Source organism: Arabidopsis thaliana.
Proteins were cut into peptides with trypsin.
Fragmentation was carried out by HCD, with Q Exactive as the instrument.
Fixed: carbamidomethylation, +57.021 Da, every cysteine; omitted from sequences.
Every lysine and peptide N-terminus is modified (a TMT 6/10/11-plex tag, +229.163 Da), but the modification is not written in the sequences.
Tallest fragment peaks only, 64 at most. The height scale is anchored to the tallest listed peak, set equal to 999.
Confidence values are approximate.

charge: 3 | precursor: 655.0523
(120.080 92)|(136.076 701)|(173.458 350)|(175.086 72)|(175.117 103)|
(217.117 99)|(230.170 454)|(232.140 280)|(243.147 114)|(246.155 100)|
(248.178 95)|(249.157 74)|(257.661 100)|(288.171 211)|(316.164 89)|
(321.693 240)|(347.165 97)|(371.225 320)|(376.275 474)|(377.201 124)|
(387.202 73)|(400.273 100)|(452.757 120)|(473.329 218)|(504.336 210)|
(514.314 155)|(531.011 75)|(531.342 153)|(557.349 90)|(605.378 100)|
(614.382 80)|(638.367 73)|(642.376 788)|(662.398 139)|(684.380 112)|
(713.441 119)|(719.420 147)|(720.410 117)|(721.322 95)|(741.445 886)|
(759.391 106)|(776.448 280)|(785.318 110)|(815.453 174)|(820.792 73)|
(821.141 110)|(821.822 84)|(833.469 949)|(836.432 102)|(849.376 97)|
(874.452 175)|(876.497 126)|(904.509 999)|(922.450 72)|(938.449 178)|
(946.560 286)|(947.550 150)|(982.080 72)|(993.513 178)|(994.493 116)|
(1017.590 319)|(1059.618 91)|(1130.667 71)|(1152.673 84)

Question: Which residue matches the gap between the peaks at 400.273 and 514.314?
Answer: Gap of 114.041 observed, consistent with residue mass 114.043 for asparagine (N).

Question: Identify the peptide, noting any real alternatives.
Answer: {"GINQVYIIGGGGTQK": "99%"}

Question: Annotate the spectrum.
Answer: 904.509 is b6, 833.469 is y7, 741.445 is b5, 642.376 is b4, 136.076 is Y immonium, 376.275 is y1, 230.170 is tag ion, 1017.590 is b7, 946.560 is y8, 776.448 is y6, 504.336 is y2, 815.453 is y7-H2O, 514.314 is b3, 719.420 is y5, 662.398 is y4, 605.378 is y3, 400.273 is b2, 1059.618 is y9, 614.382 is a4, 1130.667 is b8

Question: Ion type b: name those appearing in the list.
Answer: b2, b3, b4, b5, b6, b7 and b8.

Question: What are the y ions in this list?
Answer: y1, y2, y3, y4, y5, y6, y7, y8 and y9.

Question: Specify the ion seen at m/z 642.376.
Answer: Peak m/z 642.376 -> b4: the first 4 residues (GINQ), charge 1+.

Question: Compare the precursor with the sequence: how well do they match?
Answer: Against the calculated m/z of 655.0507, the error is +2.4 ppm.